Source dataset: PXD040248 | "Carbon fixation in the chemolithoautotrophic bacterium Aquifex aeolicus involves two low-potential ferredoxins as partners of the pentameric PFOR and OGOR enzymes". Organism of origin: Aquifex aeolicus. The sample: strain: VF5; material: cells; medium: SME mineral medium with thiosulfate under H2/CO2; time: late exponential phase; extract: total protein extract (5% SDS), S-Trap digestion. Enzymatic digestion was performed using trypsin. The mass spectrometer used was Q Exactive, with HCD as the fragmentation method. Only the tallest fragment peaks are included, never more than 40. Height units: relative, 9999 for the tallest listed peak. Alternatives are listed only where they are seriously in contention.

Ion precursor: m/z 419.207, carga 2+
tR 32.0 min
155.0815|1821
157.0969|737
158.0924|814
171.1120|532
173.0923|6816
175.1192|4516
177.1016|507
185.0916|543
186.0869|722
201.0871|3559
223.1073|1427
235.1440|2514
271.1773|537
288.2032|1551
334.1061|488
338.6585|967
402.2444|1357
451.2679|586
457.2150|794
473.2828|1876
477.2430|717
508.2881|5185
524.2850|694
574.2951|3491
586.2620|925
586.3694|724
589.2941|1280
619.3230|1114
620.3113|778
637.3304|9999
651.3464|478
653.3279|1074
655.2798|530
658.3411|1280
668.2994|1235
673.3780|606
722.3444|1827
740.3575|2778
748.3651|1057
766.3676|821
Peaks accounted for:
y1-NH3+ 158.0924
a2+ 173.0923
y1+ 175.1192
b2+ 201.0871
y2-NH3+ 271.1773
y2+ 288.2032
y3+ 451.2679
y4+ 508.2881
y5-H2O+ 619.3230
y5+ 637.3304
y6-H2O+ 748.3651
y6+ 766.3676
Leading candidate: AEEGYIR
Match probability: 99%
Other candidates: -
Modified residues: none | Formula: C36H56N10O13 | Calculated monoisotopic mass: 836.4028 Da | Matched intensity: 53% | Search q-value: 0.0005 | Source protein: Uncharacterized protein aq_754 (aq_754, O66956) | Location: 22-28 | Species: Aquifex aeolicus | Order not shown by the fragments: none